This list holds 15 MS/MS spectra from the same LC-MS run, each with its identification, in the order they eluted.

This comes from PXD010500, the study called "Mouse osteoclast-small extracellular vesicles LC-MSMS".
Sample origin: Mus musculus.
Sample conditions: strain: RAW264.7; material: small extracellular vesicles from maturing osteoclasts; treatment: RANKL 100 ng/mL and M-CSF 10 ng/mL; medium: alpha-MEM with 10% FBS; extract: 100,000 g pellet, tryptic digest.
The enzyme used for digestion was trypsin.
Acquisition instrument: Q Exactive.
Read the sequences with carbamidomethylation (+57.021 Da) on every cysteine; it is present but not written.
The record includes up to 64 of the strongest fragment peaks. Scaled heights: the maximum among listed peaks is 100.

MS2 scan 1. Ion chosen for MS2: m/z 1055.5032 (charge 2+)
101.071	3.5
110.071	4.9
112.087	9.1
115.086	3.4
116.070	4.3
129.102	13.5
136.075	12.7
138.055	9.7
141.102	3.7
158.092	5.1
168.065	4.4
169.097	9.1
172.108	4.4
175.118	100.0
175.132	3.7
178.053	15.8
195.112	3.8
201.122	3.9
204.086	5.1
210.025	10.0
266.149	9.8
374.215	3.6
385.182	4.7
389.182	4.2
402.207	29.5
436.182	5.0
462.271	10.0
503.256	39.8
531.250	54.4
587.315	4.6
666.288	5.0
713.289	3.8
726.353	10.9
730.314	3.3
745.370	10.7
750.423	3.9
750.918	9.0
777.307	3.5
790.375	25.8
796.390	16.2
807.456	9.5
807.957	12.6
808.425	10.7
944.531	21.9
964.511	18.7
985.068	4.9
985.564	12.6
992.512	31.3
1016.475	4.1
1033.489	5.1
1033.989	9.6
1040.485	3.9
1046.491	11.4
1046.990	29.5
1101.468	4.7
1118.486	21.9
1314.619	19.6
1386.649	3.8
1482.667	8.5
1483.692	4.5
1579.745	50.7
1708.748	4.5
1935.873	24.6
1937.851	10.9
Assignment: STGREPPAPVPYQNYYDR, probability 90%
Fragment ions:
175.118 y(1)
531.250 b(5)
1579.745 y(13)
503.256 a(5)
992.512 b(10)
402.207 b(4)
1046.990 parent-NH3^2+
790.375 y(13)^2+
1935.873 b(17)
1118.486 y(8)
964.511 a(10)
796.390 b(8)
136.075 Y immonium
1046.491 parent-H2O^2+
462.271 internal PPAPV
266.149 internal PPA
169.097 internal PA
112.087 R-NH3 immonium
158.092 y(1)-NH3
666.288 internal PYQNY
436.182 y(3)-NH3
385.182 b(4)-NH3
389.182 internal PYQ
713.289 y(5)-NH3
195.112 internal PP
141.102 internal PA-CO
374.215 a(4)
101.071 Q immonium
730.314 y(5)

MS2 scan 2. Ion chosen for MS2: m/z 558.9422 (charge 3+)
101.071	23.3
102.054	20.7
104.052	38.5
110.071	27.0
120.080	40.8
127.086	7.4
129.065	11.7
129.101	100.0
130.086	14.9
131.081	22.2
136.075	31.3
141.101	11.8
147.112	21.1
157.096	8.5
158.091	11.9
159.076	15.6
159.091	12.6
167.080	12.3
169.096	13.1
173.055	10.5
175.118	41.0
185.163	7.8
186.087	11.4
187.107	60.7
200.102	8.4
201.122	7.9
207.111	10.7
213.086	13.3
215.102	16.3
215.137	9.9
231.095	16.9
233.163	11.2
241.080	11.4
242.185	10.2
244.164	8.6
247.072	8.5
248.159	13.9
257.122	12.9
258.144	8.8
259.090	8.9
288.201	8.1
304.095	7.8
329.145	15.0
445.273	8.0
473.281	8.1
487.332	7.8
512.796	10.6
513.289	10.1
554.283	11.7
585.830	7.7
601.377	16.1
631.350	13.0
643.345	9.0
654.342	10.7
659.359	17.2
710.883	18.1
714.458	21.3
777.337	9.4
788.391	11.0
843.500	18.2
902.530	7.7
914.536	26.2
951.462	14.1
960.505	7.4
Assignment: EEMDGAQAELNALKR, probability 99%
Fragment ions:
175.118 y(1)
104.052 M immonium
914.536 y(8)
101.071 Q immonium
714.458 y(6)
102.054 a(1)
843.500 y(7)
231.095 a(2)
601.377 y(5)
329.145 internal QAE
257.122 internal GAQ
158.091 y(1)-NH3
241.080 b(2)-H2O
512.796 y(9)-H2O^2+
513.289 y(9)-NH3^2+
643.345 y(12)^2+
259.090 b(2)
304.095 internal MDG
487.332 y(4)
585.830 y(11)^2+

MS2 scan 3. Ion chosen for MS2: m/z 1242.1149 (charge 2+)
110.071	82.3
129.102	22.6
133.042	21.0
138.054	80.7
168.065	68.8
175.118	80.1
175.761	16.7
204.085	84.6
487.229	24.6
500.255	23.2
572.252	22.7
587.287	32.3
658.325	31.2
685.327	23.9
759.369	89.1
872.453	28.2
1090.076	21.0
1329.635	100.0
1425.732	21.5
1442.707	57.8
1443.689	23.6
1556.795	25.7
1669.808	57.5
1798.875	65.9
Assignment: CSGPLGIEGGIISNQQITASSTHR, probability 90%
Fragment ions:
1329.635 y(12)
759.369 y(7)
110.071 H immonium
175.118 y(1)
1798.875 y(17)
1442.707 y(13)
587.287 y(5)
658.325 y(6)
872.453 y(8)
685.327 b(7)
500.255 y(4)
572.252 b(6)
1425.732 y(13)-NH3
133.042 a(1)
1090.076 y(21)^2+

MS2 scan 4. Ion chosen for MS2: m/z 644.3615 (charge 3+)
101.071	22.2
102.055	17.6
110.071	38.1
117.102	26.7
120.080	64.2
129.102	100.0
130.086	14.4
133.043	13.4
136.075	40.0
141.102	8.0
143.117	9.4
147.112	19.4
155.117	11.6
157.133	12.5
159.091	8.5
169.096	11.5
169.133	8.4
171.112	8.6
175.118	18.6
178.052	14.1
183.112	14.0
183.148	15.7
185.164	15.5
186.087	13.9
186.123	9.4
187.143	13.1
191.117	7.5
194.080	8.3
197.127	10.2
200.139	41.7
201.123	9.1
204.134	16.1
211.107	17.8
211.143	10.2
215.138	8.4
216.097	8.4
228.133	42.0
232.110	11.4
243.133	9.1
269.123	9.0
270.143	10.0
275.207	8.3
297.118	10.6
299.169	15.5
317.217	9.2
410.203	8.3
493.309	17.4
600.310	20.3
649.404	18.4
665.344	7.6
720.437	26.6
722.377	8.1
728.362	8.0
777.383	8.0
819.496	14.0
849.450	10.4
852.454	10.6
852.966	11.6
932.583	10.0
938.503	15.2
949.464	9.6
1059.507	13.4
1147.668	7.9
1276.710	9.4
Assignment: VQGGALEESQLVAGVAFKK, probability 90%
Fragment ions:
129.102 y(1)-H2O
120.080 F immonium
228.133 b(2)
200.139 a(2)
720.437 y(7)
101.071 Q immonium
147.112 y(1)
649.404 y(6)
211.107 b(2)-NH3
102.055 E immonium
493.309 y(4)
299.169 internal GGAL
130.086 y(1)-NH3
819.496 y(8)
186.087 internal GGA
852.454 y(17)^2+
932.583 y(9)
1276.710 y(12)
275.207 y(2)
1147.668 y(11)

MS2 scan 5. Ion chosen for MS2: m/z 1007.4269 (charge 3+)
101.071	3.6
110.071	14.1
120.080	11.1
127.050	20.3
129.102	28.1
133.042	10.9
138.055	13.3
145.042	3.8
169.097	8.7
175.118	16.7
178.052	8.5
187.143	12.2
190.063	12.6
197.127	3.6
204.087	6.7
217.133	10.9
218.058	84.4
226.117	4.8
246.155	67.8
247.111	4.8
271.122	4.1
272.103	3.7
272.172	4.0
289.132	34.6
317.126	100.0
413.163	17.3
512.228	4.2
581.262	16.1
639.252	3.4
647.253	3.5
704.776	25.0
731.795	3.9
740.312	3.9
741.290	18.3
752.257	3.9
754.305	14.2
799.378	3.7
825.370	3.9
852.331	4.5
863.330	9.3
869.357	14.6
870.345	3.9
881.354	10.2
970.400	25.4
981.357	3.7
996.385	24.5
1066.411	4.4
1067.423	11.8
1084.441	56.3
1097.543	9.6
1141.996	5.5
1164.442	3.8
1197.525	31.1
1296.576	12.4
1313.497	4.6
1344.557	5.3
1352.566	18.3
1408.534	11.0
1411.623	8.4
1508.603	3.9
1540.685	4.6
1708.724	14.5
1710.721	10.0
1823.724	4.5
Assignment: CGVPFSCCTKDPAEDVINTQCGYDAR, probability 99%
Fragment ions:
317.126 b(3)
218.058 b(2)
246.155 y(2)
1084.441 y(9)
289.132 a(3)
1197.525 y(10)
970.400 y(8)
741.290 y(6)
1352.566 y(23)^2+
413.163 internal DPAE
175.118 y(1)
581.262 y(5)
869.357 y(7)
190.063 a(2)
1296.576 y(11)
1067.423 y(9)-NH3
120.080 F immonium
133.042 a(1)
169.097 internal PA
1411.623 y(12)
1540.685 y(13)
852.331 y(7)-NH3
1823.724 b(16)
731.795 b(13)-H2O^2+
197.127 internal VP
101.071 Q immonium

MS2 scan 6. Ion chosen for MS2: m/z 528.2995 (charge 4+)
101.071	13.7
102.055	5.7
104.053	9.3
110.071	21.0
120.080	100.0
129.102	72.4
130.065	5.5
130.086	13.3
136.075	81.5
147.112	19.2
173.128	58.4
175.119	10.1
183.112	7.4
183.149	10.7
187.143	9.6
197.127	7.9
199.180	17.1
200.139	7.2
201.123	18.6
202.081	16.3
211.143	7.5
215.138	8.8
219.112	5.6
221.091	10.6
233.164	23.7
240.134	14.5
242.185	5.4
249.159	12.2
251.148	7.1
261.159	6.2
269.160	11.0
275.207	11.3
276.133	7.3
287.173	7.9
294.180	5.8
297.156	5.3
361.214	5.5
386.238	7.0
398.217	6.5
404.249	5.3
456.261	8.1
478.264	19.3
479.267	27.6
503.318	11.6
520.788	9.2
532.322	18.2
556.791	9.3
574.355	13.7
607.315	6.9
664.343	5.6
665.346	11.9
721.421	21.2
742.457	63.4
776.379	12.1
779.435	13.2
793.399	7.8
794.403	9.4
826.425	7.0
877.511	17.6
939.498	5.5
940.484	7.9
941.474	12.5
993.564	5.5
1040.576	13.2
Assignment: IKELDSGTLIYGVFAVEKK, probability 99%
Fragment ions:
120.080 F immonium
136.075 Y immonium
129.102 y(1)-H2O
479.267 b(9)^2+
721.421 y(6)
147.112 y(1)
877.511 y(8)
574.355 y(5)
130.086 y(1)-NH3
1040.576 y(9)
503.318 y(4)
275.207 y(2)
520.788 y(9)^2+
386.238 y(3)-H2O
826.425 b(8)-H2O
102.055 E immonium
361.214 y(6)^2+
242.185 b(2)
404.249 y(3)

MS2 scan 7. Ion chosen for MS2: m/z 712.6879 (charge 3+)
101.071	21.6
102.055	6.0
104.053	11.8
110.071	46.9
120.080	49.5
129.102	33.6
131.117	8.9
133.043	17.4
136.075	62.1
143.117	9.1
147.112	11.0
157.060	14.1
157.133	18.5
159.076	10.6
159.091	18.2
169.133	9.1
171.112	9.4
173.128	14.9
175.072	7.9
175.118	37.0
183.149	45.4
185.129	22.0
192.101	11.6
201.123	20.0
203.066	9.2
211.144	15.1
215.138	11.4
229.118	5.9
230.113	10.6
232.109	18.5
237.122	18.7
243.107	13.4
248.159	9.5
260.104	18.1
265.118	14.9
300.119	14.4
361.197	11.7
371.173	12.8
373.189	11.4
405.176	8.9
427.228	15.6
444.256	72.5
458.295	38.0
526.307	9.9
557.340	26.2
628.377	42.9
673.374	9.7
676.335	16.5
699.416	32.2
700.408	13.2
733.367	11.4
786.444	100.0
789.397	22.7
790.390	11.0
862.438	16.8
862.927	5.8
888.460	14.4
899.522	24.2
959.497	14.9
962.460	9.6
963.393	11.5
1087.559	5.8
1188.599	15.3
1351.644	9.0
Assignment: SDPICVLYTQAVGNKEWR, probability 99%
Fragment ions:
136.075 Y immonium
175.118 y(1)
789.397 y(6)
101.071 Q immonium
159.091 W immonium
133.043 C(cam) immonium
862.438 y(14)^2+
676.335 y(11)^2+
1188.599 y(10)
959.497 y(8)
888.460 y(7)
300.119 b(3)
371.173 internal PIC
361.197 y(2)
373.189 internal ICV
203.066 b(2)
175.072 a(2)
102.055 E immonium
1087.559 y(9)

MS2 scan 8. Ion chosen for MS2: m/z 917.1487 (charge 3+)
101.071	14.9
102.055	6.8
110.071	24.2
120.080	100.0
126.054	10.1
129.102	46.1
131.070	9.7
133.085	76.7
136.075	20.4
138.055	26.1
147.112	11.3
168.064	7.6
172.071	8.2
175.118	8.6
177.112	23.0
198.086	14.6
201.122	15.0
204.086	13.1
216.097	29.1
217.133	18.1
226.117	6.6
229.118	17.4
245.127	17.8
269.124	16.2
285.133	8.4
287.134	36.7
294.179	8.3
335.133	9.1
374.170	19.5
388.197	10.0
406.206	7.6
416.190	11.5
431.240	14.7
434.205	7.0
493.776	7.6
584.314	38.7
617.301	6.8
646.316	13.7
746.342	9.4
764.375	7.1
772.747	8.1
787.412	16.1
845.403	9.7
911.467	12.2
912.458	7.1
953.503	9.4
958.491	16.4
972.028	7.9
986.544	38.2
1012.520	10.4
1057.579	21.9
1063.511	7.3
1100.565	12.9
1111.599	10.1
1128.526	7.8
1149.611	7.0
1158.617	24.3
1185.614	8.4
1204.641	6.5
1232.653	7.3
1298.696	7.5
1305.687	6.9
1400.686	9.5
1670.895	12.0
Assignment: QSAFPFESGKPFKIQVLVEADHFK, probability 99%
Fragment ions:
120.080 F immonium
129.102 y(1)-H2O
584.314 y(10)-H2O^2+
287.134 b(3)
216.097 b(2)
1158.617 y(20)^2+
110.071 H immonium
1057.579 y(9)
374.170 internal PFE
217.133 internal FP-CO
245.127 internal FP
229.118 internal VE
958.491 y(8)
269.124 b(3)-H2O
201.122 internal VE-CO
101.071 a(1)
431.240 y(3)
198.086 b(2)-H2O
646.316 internal PFESGK
911.467 parent-NH3^3+
1670.895 y(14)
416.190 b(4)-H2O
147.112 y(1)
845.403 y(7)
746.342 y(6)
285.133 internal HF
1185.614 y(10)
294.179 y(2)
972.028 y(17)^2+
406.206 a(4)
1298.696 y(11)
1149.611 y(20)-H2O^2+
434.205 b(4)
102.055 E immonium
617.301 y(5)

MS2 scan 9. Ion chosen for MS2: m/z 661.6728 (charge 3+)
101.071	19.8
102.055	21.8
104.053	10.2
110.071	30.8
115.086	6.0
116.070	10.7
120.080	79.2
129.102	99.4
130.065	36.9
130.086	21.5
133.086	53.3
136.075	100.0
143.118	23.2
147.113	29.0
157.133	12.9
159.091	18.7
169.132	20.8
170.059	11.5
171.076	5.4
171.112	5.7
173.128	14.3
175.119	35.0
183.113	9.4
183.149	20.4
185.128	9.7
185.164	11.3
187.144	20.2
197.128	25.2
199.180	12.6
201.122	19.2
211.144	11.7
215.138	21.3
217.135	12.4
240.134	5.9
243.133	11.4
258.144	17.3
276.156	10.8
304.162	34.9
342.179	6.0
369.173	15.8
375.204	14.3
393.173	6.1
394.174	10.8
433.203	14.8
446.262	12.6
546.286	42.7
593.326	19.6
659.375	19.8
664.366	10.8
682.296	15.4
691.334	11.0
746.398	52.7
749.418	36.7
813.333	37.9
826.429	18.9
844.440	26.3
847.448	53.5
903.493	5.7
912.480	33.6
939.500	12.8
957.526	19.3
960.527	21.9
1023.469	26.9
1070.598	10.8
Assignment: IAAEHCMPLLTSLLEER, probability 99%
Fragment ions:
847.448 y(7)
746.398 y(6)
546.286 y(4)
813.333 b(7)
175.119 y(1)
304.162 y(2)
110.071 H immonium
1023.469 b(9)
960.527 y(8)
102.055 E immonium
659.375 y(5)
682.296 b(6)
433.203 y(3)
157.133 a(2)
104.053 M immonium
185.128 b(2)
Likely also present: IKELDSGTLIYGVFAVEK, charge 3, m/z 661.37; its peaks: y(1) 147.113, y(2) 276.156, y(4) 446.262, y(5) 593.326, y(7) 749.418, b(8) 844.440, y(8) 912.480, b(9) 957.526

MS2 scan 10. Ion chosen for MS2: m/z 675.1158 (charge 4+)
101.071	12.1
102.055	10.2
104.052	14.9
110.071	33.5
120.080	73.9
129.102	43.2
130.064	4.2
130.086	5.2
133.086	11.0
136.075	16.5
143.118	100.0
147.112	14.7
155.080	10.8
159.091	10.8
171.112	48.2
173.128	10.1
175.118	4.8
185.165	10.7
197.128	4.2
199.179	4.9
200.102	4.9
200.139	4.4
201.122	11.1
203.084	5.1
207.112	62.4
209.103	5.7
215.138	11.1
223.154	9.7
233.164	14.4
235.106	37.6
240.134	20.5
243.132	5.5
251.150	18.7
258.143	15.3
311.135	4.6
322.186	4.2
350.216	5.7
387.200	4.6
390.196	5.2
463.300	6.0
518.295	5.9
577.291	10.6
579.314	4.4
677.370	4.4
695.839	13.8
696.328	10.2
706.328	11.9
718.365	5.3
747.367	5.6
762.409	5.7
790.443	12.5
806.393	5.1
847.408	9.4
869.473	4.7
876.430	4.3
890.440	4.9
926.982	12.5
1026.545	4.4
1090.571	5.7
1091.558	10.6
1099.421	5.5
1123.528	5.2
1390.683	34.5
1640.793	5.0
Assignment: AVSFIGNGVVIHLPGLFEEAEKNEK, probability 90%
Fragment ions:
143.118 a(2)
120.080 F immonium
207.112 internal SF-CO
171.112 b(2)
129.102 y(1)-H2O
235.106 internal SF
1390.683 y(12)
110.071 H immonium
240.134 y(6)^3+
251.150 internal IH
258.143 b(3)
147.112 y(1)
695.839 y(12)^2+
926.982 y(16)^2+
155.080 internal PG
102.055 E immonium
223.154 internal IH-CO
847.408 y(7)
463.300 internal VIHL
518.295 b(5)
350.216 internal VIH
1090.571 b(21)^2+
718.365 y(6)
1123.528 y(9)
130.086 y(1)-NH3
390.196 y(3)
1640.793 y(14)
387.200 b(4)-H2O

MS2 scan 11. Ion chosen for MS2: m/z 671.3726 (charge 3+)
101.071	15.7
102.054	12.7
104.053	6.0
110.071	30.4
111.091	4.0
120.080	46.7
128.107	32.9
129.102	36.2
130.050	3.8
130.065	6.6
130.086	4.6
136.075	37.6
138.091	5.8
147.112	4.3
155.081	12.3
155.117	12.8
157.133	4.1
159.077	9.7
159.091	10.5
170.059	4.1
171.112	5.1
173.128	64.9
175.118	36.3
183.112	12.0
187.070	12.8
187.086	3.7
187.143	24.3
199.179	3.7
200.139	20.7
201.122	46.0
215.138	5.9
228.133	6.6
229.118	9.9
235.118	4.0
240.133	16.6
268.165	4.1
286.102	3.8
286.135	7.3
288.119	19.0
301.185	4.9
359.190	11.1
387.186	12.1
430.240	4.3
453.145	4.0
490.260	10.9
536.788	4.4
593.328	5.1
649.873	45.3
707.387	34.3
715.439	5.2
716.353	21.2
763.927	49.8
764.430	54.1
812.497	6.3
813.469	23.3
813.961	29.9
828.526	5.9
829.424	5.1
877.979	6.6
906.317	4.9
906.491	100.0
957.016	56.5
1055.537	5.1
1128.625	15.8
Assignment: VTGEVLDILSRLPESVER, probability 99%
Fragment ions:
906.491 y(16)^2+
173.128 a(2)
957.016 y(17)^2+
764.430 y(13)^2+ 13C
763.927 y(13)^2+
201.122 b(2)
649.873 y(11)^2+
175.118 y(1)
707.387 y(12)^2+
813.469 y(14)^2+
716.353 y(6)
288.119 internal TGE
240.133 b(3)-H2O
187.070 internal GE
102.054 E immonium
387.186 b(4)
183.112 b(2)-H2O
359.190 a(4)
490.260 y(4)
229.118 internal EV
159.077 internal TG
877.979 y(15)^2+
1055.537 y(9)-NH3
593.328 y(10)^2+
536.788 y(9)^2+

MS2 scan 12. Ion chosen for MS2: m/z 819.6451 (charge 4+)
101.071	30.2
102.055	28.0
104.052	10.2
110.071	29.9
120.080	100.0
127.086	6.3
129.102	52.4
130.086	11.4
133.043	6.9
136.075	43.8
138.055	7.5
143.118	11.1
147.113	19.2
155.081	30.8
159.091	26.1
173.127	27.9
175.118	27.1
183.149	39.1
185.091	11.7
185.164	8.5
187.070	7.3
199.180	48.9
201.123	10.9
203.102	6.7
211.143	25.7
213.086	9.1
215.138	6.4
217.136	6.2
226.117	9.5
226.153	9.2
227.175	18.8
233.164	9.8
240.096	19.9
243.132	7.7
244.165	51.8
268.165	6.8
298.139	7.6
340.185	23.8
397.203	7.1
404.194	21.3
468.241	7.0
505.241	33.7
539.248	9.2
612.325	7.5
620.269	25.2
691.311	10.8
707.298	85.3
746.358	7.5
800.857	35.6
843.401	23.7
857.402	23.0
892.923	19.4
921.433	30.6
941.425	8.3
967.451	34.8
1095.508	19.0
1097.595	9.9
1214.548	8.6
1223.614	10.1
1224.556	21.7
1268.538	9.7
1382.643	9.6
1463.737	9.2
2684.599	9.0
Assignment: ETLKAIHMALDCCGIAGPLEQFISDTCPK, probability 99%
Fragment ions:
120.080 F immonium
707.298 y(6)
129.102 y(1)-H2O
244.165 y(2)
183.149 internal PL-CO
800.857 b(14)^2+
967.451 y(8)
505.241 y(4)
155.081 internal GP
921.433 b(17)^2+
101.071 Q immonium
110.071 H immonium
102.055 a(1)
173.127 internal IS-CO
211.143 internal PL
620.269 y(5)
340.185 internal PLE
857.402 b(15)^2+
1224.556 y(10)
404.194 y(3)
892.923 b(16)^2+
147.113 y(1)
1095.508 y(9)
130.086 y(1)-NH3
201.123 internal IS
104.052 M immonium
226.117 internal AGP
539.248 y(9)-H2O^2+
226.153 y(2)-H2O
213.086 b(2)-H2O
243.132 internal LE
612.325 b(11)^2+
746.358 y(13)^2+
468.241 internal PLEQ
133.043 C(cam) immonium
268.165 internal GPL
203.102 a(2)
215.138 internal TL
127.086 internal GP-CO

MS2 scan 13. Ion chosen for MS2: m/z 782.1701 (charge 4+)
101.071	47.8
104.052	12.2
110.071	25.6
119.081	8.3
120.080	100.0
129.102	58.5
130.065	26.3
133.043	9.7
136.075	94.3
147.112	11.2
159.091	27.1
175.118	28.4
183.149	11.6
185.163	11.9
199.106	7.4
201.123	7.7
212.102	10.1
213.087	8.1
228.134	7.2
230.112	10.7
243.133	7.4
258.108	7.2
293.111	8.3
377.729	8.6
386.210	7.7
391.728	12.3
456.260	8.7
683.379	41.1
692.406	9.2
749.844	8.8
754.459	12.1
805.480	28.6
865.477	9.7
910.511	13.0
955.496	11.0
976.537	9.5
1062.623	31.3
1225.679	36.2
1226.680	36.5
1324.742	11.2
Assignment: TQRPSLVQTQEQYELVYSAVLELFKR, probability 90%
Fragment ions:
120.080 F immonium
136.075 Y immonium
101.071 Q immonium
683.379 b(6)
1226.680 y(10) 13C
1225.679 y(10)
1062.623 y(9)
805.480 y(6)
175.118 y(1)
910.511 b(8)
391.728 b(7)^2+
1324.742 y(11)
230.112 b(2)
212.102 b(2)-H2O
865.477 y(14)^2+
692.406 y(5)
293.111 internal YE
213.087 b(2)-NH3
201.123 internal SL
386.210 b(3)
243.133 internal EL
228.134 internal VQ
258.108 internal QE

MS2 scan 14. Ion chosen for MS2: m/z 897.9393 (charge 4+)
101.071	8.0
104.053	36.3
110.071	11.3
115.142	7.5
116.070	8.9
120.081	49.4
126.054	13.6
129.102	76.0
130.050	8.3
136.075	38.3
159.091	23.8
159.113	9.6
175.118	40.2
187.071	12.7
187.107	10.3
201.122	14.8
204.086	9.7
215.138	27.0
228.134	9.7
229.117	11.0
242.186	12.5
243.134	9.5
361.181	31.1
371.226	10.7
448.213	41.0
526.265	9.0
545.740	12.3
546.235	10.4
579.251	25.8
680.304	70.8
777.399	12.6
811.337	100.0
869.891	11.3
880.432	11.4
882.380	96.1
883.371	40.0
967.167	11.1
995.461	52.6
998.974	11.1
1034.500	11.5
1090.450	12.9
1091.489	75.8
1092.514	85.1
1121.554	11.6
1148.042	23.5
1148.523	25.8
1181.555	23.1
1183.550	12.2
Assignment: LKEIYENMAPGENKCFAADIISVLAMTMSGER, probability 90%
Fragment ions:
811.337 y(7)
882.380 y(8)
1091.489 b(19)^2+
680.304 y(6)
995.461 y(9)
120.081 F immonium
448.213 y(4)
175.118 y(1)
136.075 Y immonium
104.053 M immonium
361.181 y(3)
215.138 internal EI-CO
579.251 y(5)
1148.042 b(20)^2+
1181.555 y(11)
201.122 internal IS
187.071 internal GE
242.186 b(2)
229.117 internal DI
371.226 b(3)
187.107 internal SV
159.113 internal SV-CO
243.134 internal EI

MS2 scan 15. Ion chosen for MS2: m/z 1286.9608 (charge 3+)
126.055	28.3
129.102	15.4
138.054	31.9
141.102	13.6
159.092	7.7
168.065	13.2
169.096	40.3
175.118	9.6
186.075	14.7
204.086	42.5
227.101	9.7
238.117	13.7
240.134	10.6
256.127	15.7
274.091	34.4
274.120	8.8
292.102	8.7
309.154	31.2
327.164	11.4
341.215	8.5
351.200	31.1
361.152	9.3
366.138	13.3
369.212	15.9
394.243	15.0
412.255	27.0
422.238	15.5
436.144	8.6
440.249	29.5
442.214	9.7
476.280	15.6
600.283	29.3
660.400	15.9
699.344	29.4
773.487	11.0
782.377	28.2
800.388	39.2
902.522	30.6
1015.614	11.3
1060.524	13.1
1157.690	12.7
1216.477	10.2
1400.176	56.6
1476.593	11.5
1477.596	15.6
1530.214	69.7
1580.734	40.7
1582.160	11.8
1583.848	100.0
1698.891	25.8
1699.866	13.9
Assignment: APASLCVTPYPEPSECSWKDPEAEAALELALSITR, probability 98%
Fragment ions:
1583.848 y(15)
1530.214 y(27)^2+
1400.176 y(25)^2+
1580.734 y(28)^2+
169.096 b(2)
800.388 b(8)
309.154 b(4)-H2O
902.522 y(8)
440.249 b(5)
699.344 b(7)
600.283 b(6)
782.377 b(8)-H2O
412.255 a(5)
1698.891 y(16)
660.400 y(6)
369.212 internal PASL
256.127 internal PAS
476.280 y(4)
422.238 b(5)-H2O
238.117 internal PAS-H2O
141.102 a(2)
1060.524 b(10)
1157.690 y(11)
327.164 b(4)
1015.614 y(9)
773.487 y(7)
240.134 b(3)
227.101 internal PE
175.118 y(1)
361.152 internal SLC
274.120 internal LC
159.092 W immonium